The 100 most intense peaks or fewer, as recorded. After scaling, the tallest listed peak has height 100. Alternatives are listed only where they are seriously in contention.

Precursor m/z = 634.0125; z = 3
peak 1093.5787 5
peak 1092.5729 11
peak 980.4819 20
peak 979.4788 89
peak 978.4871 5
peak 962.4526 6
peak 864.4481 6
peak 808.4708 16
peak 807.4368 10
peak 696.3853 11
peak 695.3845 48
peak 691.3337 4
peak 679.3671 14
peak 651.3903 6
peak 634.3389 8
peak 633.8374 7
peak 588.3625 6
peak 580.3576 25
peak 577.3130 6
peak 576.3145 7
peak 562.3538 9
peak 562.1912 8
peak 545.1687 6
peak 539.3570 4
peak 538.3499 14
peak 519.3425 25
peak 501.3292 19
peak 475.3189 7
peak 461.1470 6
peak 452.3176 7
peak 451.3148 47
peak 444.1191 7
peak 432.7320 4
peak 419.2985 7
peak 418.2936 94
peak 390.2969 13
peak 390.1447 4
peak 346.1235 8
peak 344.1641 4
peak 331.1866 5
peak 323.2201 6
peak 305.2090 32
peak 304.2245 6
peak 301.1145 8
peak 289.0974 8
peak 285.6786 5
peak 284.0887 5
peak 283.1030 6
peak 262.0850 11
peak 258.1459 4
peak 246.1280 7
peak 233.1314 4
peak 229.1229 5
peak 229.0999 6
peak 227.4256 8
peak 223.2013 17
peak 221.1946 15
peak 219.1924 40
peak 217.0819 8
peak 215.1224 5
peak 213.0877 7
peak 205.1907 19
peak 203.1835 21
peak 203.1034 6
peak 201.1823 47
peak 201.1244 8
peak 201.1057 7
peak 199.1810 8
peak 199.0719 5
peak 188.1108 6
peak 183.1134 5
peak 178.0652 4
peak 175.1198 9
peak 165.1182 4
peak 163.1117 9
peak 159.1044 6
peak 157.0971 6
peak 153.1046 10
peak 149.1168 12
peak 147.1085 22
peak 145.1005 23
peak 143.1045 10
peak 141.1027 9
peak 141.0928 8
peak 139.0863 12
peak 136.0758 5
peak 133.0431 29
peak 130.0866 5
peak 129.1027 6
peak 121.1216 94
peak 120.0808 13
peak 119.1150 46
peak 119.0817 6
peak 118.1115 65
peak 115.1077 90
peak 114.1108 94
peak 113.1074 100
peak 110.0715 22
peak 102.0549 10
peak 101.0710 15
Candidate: [iTRAQ8plex]-ITC[Carbamidomethyl]QGDLLDEK[iTRAQ8plex]
Confidence: confident, 99%
Formula: C67[13C]14H138N20[15N]2O27S
Calculated mass: 1899.0233 Da
Precursor error: -4.0 ppm
Share of listed intensity explained: 63%
Cleavages seen: 10 of 10
Observed mass: 1899.016 Da
Labelled peaks: 113.11 is tag reporter, 114.11 is tag reporter, 121.12 is tag reporter, 418.29 is b1, 115.11 is tag reporter, 979.48 is b6, 118.11 is tag reporter, 695.38 is y3, 451.31 is y1, 119.12 is tag reporter, 305.21 is whole tag, 133.04 is imm. C(cam), 519.34 is b2, 580.36 is y2, 980.48 is b6 M+1, 501.33 is b2-H2O, 808.47 is y4, 101.07 is imm. Q, 679.37 is b3, 390.30 is a1, 1092.57 is b7, 696.39 is y3 M+1, 102.05 is imm. E, 807.44 is b4, 562.35 is y2-H2O, 301.11 is int. QGD, 419.30 is b1 M+1, 452.32 is y1 M+1, 962.45 is b6-NH3, 864.45 is b5, 1093.58 is b7 M+1, 390.14 is int. TC[Carbamidomethyl]Q

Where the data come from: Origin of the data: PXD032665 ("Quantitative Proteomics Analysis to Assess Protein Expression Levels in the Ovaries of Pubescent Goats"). Material from Capra hircus was analysed. Experimental condition: strain: Anhui white goat; material: ovary; itraq mix: prepubertal and pubertal ovaries. Protease for the digest: trypsin. The data come from Q Exactive HF.